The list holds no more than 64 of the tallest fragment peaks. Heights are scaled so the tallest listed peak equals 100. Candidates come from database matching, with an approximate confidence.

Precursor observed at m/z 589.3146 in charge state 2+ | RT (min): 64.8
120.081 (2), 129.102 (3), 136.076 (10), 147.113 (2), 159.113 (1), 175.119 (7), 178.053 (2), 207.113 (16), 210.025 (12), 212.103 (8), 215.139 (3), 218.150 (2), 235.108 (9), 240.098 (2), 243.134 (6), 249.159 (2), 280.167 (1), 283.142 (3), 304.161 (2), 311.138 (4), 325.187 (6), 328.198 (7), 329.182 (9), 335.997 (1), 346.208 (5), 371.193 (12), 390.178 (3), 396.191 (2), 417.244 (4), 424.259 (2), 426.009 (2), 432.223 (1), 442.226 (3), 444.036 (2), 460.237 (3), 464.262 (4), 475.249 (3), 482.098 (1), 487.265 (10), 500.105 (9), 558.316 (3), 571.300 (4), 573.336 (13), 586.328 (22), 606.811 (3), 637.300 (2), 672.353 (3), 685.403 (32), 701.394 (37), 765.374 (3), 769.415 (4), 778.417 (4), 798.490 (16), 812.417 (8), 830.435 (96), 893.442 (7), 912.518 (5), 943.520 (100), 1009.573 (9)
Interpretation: AYLEQK(+27.99)LER (prob. 90%)
Precursor mass error: +0.6 ppm
Matched intensity: 57%
Bond coverage: 7 of 8
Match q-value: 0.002
Protein: Betaine lipid synthase (BTA1, Q6DN05)
Location: 235-243
Organism: Chlamydomonas reinhardtii
Order taken from the database: A1-Y2
Interpreted peaks:
120.081 2 ?
129.102 3 ?
136.076 10 imm Y
147.113 2 ?
159.113 1 ?
175.119 7 y1
178.053 2 ?
207.113 16 a2
210.025 12 ?
212.103 8 ?
215.139 3 int LE-CO
218.150 2 ?
235.108 9 b2
240.098 2 ?
243.134 6 int LE
249.159 2 ?
280.167 1 ?
283.142 3 ?
304.161 2 y2
311.138 4 ?
325.187 6 ?
328.198 7 ?
329.182 9 ?
335.997 1 ?
346.208 5 ?
371.193 12 int LEQ
390.178 3 ?
396.191 2 ?
417.244 4 y3
424.259 2 ?
426.009 2 ?
432.223 1 ?
442.226 3 ?
444.036 2 ?
460.237 3 ?
464.262 4 ?
475.249 3 ?
482.098 1 ?
487.265 10 ?
500.105 9 ?
558.316 3 ?
571.300 4 ?
573.336 13 y4
586.328 22 ?
606.811 3 ?
637.300 2 ?
672.353 3 ?
685.403 32 ?
701.394 37 y5
765.374 3 ?
769.415 4 ?
778.417 4 ?
798.490 16 ?
812.417 8 ?
830.435 96 y6
893.442 7 ?
912.518 5 ?
943.520 100 y7
1009.573 9 ?

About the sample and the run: In terms of species, the sample is from Chlamydomonas reinhardtii. Sample details: material: isolated lipid droplets; treatment: nitrogen starvation; genotype: abhd1-2 knockout. The sample was digested using trypsin. Data acquired on Q Exactive HF.